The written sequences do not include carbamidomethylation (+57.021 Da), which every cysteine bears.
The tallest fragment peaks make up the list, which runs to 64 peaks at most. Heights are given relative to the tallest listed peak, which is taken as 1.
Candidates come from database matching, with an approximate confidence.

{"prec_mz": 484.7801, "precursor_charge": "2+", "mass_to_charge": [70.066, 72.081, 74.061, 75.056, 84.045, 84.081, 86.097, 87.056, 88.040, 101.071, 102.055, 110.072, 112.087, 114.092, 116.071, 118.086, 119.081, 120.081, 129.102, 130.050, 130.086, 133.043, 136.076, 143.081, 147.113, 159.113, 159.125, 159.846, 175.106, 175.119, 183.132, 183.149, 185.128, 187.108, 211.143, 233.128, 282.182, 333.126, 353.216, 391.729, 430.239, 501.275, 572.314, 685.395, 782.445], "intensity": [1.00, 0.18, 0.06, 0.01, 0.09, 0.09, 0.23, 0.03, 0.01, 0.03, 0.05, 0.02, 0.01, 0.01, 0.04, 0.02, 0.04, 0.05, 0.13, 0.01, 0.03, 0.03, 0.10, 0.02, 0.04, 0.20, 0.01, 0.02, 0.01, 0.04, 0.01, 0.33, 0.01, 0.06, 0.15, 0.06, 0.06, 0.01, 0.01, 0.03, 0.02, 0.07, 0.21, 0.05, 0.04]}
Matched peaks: {"175.119": "y1", "430.239": "y4", "501.275": "y5", "572.314": "y6", "685.395": "y7", "782.445": "y8", "391.729": "y8²⁺", "187.108": "b2", "159.113": "a2", "143.081": "internal AA", "183.149": "internal PL-CO", "185.128": "internal LA", "211.143": "internal PL", "282.182": "internal PLA", "353.216": "internal PLAA", "70.066": "imm. P", "72.081": "imm. V", "86.097": "imm. L/I", "112.087": "imm. R-NH3"}
Candidates, best first:
  SVPLAASPAR 99%
PTMs: none; Chemical formula: C42H73N13O13; Explained intensity: 73%; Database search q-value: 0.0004; Species: Homo sapiens; Neutral mass: 967.546 Da; Order not shown by the fragments: S1-V2, S7-A9

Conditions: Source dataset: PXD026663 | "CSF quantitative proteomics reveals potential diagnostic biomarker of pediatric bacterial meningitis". Sample from Homo sapiens. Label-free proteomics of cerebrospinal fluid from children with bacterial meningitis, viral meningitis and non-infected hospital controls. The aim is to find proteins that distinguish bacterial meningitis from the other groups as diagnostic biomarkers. Digest: trypsin. Data acquired on Q Exactive. Fragment m/z values are singly charged equivalents where a charge could be assigned, and as recorded otherwise.